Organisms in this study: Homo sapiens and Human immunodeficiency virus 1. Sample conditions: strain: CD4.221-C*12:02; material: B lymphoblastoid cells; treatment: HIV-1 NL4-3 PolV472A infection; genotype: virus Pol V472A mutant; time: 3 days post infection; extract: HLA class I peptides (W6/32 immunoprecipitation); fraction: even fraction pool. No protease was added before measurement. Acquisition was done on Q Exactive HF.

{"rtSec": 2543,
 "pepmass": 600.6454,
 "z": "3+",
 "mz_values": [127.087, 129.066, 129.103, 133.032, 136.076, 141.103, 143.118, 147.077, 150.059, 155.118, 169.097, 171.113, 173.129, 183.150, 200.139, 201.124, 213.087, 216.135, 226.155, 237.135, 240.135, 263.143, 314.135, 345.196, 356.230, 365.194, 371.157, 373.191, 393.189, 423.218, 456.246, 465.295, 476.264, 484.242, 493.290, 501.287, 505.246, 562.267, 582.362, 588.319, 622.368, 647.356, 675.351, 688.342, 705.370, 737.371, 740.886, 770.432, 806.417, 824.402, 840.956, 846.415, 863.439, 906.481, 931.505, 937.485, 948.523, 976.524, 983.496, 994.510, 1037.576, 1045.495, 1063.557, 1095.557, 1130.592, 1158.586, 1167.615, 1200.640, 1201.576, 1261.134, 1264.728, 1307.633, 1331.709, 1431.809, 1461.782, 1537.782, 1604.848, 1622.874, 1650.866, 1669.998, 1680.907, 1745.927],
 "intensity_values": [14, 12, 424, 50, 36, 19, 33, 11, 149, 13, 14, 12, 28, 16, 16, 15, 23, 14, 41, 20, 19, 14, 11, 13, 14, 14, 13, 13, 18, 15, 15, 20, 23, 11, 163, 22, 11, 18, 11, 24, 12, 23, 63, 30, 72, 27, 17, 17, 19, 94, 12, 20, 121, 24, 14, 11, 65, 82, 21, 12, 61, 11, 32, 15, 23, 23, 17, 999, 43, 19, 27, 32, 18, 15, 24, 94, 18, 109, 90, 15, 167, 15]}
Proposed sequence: KQVHPDTGISSKAMGIM
Certainty: 99%
Could also be: none in contention
Modifications: none | Molecular formula: C76H130N22O24S2 | Error: +4.1 ppm | Explained intensity: 36% | Cleavages seen: 10 of 16
Fragment matches: 150.06 [y1+], 263.14 [y2+], 737.37 [y7+], 824.40 [y8+], 937.49 [y9+], 994.51 [y10+], 1095.56 [y11+], 1307.63 [y13+], 356.23 [b3+], 493.29 [b4+], 705.37 [b6+], 806.42 [b7+], 863.44 [b8+], 976.52 [b9+], 1063.56 [b10+], 740.89 [b14++], 1537.78 [b15+], 1650.87 [b16+], 240.14 [b2-NH3+], 476.26 [b4-NH3+], 688.34 [b6-NH3+], 846.42 [b8-NH3+], 423.22 [b8-H2O++], 1331.71 [b13-H2O+], 465.30 [a4+], 948.52 [a9+], 1622.87 [a16+], 314.14 [internal PDT], 365.19 [internal QVH], 371.16 [internal PDTG], 373.19 [internal AMGI], 484.24 [internal PDTGI]